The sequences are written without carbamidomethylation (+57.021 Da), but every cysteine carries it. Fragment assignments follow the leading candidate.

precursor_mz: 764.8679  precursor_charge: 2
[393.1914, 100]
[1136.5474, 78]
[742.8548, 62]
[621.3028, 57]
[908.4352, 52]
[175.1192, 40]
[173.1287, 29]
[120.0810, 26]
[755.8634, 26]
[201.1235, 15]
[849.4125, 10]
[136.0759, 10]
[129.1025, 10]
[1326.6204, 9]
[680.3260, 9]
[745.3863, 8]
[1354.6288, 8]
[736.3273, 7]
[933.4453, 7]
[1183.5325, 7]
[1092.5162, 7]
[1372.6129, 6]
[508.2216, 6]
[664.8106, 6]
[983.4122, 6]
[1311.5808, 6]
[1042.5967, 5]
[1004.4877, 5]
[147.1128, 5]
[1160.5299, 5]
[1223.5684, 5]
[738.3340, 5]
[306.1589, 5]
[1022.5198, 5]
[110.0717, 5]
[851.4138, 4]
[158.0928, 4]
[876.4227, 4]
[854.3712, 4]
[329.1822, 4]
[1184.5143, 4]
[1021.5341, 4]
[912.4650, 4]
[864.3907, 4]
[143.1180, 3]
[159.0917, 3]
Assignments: y1 (175.1192) | y2 (306.1589) | y3 (393.1914) | y4 (508.2216) | y5 (621.3028) | y6 (736.3273) | y7 (849.4125) | y11++ (664.8106) | b2 (201.1235) | b3 (329.1822) | b6 (680.3260) | b8 (908.4352) | b10 (1136.5474) | b11 (1223.5684) | b12 (1354.6288) | y1-NH3 (158.0928) | y8-NH3 (983.4122) | y10-NH3 (1183.5325) | y11-NH3 (1311.5808) | b9-NH3 (1004.4877) | a2 (173.1287) | a12 (1326.6204) | precursor-H2O++ (755.8634)
ID: TVQSLEIDLDSMR and a sodium ion in place of a proton (+21.982 Da), position not fixed by the fragments, 0.90
Source protein: Keratin, type I cytoskeletal 18 (KRT18, P05783) | Location: 302-314 | Taxon: Homo sapiens | Precursor neutral mass: 1527.721 Da

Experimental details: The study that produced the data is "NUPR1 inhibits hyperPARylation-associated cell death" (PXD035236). Origin (species): Homo sapiens. Sample conditions: strain: MiaPaCa-2; material: cell lysate immunoprecipitate; genotype: Flag-NUPR1 overexpression; treatment: control (complete DMEM); time: 24 h; extract: anti-Flag immunoprecipitation. For digestion, trypsin was used. Acquisition details: instrument Q Exactive Plus, fragmentation HCD.